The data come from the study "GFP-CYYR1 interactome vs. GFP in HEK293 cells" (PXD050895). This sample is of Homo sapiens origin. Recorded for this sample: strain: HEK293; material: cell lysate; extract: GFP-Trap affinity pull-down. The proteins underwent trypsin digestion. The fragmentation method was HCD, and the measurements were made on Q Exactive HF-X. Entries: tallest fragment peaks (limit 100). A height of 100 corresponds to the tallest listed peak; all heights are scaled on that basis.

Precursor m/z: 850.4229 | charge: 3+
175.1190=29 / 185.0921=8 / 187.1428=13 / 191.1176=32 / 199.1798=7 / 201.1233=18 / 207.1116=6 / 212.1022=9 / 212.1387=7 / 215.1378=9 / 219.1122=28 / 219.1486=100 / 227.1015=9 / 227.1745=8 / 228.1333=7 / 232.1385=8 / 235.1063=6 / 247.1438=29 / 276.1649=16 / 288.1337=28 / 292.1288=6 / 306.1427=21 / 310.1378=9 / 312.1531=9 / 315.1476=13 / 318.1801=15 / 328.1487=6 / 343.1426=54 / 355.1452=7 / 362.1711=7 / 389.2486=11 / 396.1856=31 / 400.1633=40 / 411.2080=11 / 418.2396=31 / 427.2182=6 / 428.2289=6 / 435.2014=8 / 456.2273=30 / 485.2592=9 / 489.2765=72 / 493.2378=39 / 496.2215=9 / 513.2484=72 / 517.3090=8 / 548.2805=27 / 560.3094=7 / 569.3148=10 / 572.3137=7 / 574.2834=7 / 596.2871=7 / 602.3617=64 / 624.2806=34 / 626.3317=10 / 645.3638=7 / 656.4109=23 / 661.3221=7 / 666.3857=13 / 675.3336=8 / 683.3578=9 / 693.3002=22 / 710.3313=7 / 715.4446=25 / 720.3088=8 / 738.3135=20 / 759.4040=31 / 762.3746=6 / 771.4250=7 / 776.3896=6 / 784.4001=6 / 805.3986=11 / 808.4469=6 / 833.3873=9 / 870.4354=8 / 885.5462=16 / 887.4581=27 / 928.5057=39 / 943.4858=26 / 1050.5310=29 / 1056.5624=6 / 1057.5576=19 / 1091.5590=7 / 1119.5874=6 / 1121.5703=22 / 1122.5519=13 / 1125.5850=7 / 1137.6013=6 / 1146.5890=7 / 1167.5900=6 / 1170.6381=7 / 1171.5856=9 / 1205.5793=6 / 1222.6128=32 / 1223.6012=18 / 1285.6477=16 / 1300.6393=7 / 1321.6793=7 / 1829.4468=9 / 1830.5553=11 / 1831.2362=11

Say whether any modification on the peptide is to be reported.
No modifications to list.

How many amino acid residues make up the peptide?
Number of residues: 22.

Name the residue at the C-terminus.
Arginine, R.

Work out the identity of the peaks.
175.1190 [y1 +R], 276.1649 [y2 +T], 389.2486 [y3 +I], 517.3090 [y4 +Q], 645.3638 [y5 +Q], 759.4040 [y6 +N], 887.4581 [y7 +Q], 1050.5310 [y8 +Y], 1121.5703 [y9 +A], 1222.6128 [y10 +T], 1321.6793 [y11 +V], 1122.5519 [y19(2+)], 219.1122 [b2 +AF], 306.1427 [b3 +S], 870.4354 [y7-NH3], 1205.5793 [y10-NH3], 288.1337 [b3-H2O], 435.2014 [b4-H2O], 191.1176 [a2], 310.1378 [int(PET-H2O)], 328.1487 [int(PET)], 427.2182 [int(PETV)], 574.2834 [int(PETVF)], 675.3336 [int(PETVFT)]

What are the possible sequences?
AFSFPETVFTTVTAYQNQQITR
Reliability: 99%
Not ruled out: n/a

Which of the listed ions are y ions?
y1, y2, y3, y4, y5, y6, y7, y8, y9, y10, y11 and y19.

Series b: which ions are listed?
b2 and b3.

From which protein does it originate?
T-box transcription factor TBX18 (TBX18, O95935), residues 295 to 316.